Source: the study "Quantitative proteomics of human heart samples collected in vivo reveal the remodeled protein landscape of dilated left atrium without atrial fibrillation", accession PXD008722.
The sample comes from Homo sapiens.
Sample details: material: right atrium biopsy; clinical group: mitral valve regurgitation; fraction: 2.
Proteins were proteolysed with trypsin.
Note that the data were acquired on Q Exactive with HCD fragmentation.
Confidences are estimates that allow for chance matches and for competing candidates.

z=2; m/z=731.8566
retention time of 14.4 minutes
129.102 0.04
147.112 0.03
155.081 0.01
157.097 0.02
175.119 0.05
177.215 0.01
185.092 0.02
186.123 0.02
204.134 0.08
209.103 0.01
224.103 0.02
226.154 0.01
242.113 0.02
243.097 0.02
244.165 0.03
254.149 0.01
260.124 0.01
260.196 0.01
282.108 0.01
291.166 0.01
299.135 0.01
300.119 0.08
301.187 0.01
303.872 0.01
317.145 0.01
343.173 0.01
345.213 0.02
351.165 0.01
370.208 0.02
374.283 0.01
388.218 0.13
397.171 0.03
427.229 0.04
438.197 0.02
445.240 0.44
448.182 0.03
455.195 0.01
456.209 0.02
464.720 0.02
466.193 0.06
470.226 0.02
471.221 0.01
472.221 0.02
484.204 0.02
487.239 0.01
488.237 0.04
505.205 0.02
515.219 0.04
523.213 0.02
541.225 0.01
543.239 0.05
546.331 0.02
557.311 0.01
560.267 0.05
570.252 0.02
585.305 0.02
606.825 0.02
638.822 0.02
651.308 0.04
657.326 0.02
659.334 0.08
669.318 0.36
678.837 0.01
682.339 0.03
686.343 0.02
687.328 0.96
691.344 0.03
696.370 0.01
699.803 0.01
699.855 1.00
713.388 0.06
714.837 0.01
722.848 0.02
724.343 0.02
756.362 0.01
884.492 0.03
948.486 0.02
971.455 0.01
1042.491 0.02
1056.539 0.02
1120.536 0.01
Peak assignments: 175.119 is y1, 948.486 is y8, 1120.536 is y10, 638.822 is y11(2+), 343.173 is b3, 515.219 is b5, 756.362 is b7, 971.455 is b9, 1042.491 is b10, 884.492 is y8-CH4SO, 1056.539 is y10-CH4SO, 606.825 is y11-CH4SO(2+), 699.855 is precursor-CH4SO(2+), 722.848 is precursor-H2O(2+)
Interpretation: GERGDLQSQAM(+15.99)VR
Reliability: 90%
PTMs: oxidation on M11
Chemical formula: C57H99N21O22S
Monoisotopic mass: 1461.6994 Da
Intensity explained: 27%
Backbone bonds with an ion: 7 of 12
Protein's organism: Homo sapiens
Order not fixed by the main ion series: G1-E2, G4-D5, L6-Q7, S8-Q9, M11-V12